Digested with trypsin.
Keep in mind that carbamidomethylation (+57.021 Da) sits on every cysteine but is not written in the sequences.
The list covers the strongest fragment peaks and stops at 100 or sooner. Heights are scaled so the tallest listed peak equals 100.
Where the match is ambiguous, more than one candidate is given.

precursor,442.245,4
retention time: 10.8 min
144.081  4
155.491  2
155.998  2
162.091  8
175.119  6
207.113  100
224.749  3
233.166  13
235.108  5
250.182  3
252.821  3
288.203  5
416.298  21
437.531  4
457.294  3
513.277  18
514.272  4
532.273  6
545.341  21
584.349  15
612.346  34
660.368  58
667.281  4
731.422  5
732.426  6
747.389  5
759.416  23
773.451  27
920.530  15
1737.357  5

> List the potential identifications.
SFIRDGAVFLDEIRK
Confidence: high, 99%
Lower-ranked matches: -

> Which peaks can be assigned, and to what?
* 207.11 = a2
* 235.11 = b2
* 416.30 = y3
* 545.34 = y4
* 660.37 = y5
* 773.45 = y6

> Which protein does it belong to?
Orotidine 5'-phosphate decarboxylase (pyrF, P56155, Helicobacter pylori), residues 35 to 49.

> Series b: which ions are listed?
b2.

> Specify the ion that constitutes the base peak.
m/z 207.113 represents a2, namely the first 2 residues (SF), charge 1+, minus CO.